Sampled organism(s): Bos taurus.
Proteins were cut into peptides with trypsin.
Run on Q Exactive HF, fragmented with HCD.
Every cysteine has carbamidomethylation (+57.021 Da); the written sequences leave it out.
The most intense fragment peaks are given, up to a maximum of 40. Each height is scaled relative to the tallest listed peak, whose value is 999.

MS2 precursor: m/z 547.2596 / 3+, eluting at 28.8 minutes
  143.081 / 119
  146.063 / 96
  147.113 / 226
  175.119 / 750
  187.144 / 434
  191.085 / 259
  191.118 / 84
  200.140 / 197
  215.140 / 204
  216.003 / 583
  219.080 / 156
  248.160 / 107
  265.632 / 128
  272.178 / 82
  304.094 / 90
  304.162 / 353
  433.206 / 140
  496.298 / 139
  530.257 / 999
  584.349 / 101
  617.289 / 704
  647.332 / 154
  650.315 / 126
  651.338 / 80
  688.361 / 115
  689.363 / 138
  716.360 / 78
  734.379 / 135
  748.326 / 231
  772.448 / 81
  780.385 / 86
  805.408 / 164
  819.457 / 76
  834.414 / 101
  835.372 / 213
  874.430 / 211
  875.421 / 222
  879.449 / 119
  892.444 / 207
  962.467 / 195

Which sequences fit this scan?
KFLEESASMSPEER
Est. probability: 0.99
Alternative assignments: nothing close

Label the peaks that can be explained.
- y(1) +R, 175.119
- y(2) +E, 304.162
- y(3) +E, 433.206
- y(4) +P, 530.257
- y(4)^2+, 265.632
- y(5) +S, 617.289
- y(6) +M, 748.326
- y(7) +S, 835.372
- b(5), 647.332
- b(6) +S, 734.379
- b(7) +A, 805.408
- b(8) +S, 892.444
- b(6)-H2O, 716.360
- b(8)-H2O, 874.430
- b(8)-NH3, 875.421
- SM-CO internal, 191.085
- SM internal, 219.080

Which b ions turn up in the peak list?
b5, b6, b7 and b8.

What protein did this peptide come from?
Ubiquitin carboxyl-terminal hydrolase isozyme L3 (UCHL3, Q2TBG8), residues 121 to 134.

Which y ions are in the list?
y1, y2, y3, y4, y5, y6 and y7.